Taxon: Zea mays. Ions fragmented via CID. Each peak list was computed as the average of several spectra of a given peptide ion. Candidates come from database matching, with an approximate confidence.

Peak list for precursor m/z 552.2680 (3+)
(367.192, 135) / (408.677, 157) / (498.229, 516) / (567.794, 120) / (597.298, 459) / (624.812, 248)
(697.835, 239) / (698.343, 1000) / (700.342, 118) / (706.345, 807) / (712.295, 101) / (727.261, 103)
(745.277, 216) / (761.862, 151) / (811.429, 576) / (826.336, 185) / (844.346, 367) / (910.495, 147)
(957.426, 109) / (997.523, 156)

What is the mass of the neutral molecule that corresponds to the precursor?
Neutral mass = 3 × (m/z − 1.00728) = 1653.782 Da.

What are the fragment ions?
y3 = 367.192, y4 = 498.229, y10++ = 567.794, y5 = 597.298, y11++ = 624.812, y12-NH3++ = 697.835, y6 = 698.343, y12++ = 706.345, b6-H2O = 727.261, b6 = 745.277, y13-NH3++ = 761.862, y7 = 811.429, b7-H2O = 826.336, b7 = 844.346, y8 = 910.495, b8 = 957.426, y9 = 997.523

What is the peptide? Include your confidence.
DQYNHSVLTVMGYK
Reliability: 0.99

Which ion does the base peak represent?
Peak at m/z 698.343, assigned y6: the last 6 residues (TVMGYK), charge 1+.

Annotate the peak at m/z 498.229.
m/z 498.229, ion y4, the last 4 residues (MGYK), charge 1+.